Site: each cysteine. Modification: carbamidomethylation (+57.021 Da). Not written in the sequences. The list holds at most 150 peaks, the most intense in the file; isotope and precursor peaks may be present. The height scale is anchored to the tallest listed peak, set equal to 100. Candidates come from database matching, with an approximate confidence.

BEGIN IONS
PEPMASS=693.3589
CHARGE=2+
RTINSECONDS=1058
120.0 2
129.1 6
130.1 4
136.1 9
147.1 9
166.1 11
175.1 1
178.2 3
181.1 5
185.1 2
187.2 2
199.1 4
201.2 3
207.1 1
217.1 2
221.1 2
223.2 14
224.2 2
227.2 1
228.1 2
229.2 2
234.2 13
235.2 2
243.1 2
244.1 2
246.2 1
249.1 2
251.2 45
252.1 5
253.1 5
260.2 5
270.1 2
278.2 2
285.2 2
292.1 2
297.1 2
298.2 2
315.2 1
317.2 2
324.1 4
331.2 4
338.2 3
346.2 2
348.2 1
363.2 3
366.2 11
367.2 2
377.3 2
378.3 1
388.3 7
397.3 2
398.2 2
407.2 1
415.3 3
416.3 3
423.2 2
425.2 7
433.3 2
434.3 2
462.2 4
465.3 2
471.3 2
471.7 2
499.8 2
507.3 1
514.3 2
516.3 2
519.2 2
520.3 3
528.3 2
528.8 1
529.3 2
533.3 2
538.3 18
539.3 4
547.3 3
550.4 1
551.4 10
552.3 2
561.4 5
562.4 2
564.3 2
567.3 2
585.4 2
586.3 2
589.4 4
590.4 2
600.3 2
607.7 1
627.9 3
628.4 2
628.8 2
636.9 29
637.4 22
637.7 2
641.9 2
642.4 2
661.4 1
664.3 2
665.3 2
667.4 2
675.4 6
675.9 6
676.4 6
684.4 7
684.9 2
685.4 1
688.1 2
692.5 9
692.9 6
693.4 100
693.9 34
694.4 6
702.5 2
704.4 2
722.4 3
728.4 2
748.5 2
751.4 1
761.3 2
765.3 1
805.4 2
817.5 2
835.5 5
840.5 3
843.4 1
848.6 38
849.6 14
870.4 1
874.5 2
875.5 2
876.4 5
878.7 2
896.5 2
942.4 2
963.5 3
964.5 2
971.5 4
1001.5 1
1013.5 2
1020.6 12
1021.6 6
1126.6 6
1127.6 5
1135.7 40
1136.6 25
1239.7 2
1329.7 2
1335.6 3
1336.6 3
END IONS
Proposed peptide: LHDGDPSIYGAIK (confidence 99%)
Modified residues: none
Calculated mass: 1384.6987 Da
Explained intensity: 46%
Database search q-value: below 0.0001
Protein's organism: Nitrosopumilus maritimus
Measured neutral mass: 1384.703 Da
Residues whose order the peaks leave open: P6-S7
Matched peaks: y1-H2O at 129.1, immonium Y at 136.1, y1 at 147.1, a2 at 223.2, b2-NH3 at 234.2, b2 at 251.2, y2 at 260.2, y3 at 331.2, a3 at 338.2, b3-H2O at 348.2, b3 at 366.2, b3 isotope at 367.2, y4 at 388.3, b5-H2O at 520.3, b5 at 538.3, b5 isotope at 539.3, y5 at 551.4, y5 isotope at 552.3, y12 2+ at 636.9, precursor-H2O 2+ at 684.4, b7-H2O at 704.4, b7 at 722.4, b8-H2O at 817.5, b8 at 835.5, y8 at 848.6, y8 isotope at 849.6, y9 at 963.5, y9 isotope at 964.5, y10 at 1020.6, y10 isotope at 1021.6, b11 at 1126.6, b11 isotope at 1127.6, y11 at 1135.7, y11 isotope at 1136.6, b12 at 1239.7

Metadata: The sample is from Nitrosopumilus maritimus SCM1. Sample conditions: strain: SCM1; material: whole cells; medium: trace metal clean medium with 1 mM ammonia. Peptides were produced with trypsin as the protease. Recorded on Orbitrap Fusion. Fragment tolerance: 0.5 m/z.